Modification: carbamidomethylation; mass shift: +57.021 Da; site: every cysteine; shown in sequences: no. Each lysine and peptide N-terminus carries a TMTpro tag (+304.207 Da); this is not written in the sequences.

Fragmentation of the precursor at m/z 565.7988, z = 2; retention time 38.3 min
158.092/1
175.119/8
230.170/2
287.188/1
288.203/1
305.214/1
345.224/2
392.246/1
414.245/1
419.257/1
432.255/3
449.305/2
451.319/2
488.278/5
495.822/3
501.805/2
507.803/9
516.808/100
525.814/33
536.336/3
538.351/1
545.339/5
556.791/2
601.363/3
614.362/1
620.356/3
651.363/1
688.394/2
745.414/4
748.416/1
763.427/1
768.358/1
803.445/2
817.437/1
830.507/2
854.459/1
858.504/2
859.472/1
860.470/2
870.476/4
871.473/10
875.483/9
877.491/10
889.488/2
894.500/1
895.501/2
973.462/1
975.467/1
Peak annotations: y1-NH3+ = 158.092 | y1+ = 175.119 | y2+ = 288.203 | tag ion = 305.214 | y3+ = 345.224 | y4-H2O+ = 414.245 | b1+ = 419.257 | y4+ = 432.255 | b2-H3PO4+ = 488.278 | p-H3PO4++ = 516.808 | y5+ = 545.339 | p-H2O++ = 556.791 | b3-H3PO4+ = 601.363 | y6-H3PO4+ = 614.362 | b4-H3PO4+ = 688.394 | b5-H3PO4+ = 745.414 | b4-H2O+ = 768.358 | b6-H3PO4+ = 858.504
Sequences that fit:
  NS(ph)LSGLR	favoured, 75%
  NS(ph)LSGIR	outside chance, 20%
Observed mass: 1129.583 Da

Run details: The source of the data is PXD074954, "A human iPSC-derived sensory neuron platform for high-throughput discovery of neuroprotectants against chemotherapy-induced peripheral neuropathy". The sample derives from Homo sapiens. Sample conditions: run type: fraction series; extract: Fe-NTA phosphopeptide enrichment; fraction: 4. Proteolysis was carried out with trypsin. The spectra come from Orbitrap Ascend, and fragmentation was by HCD.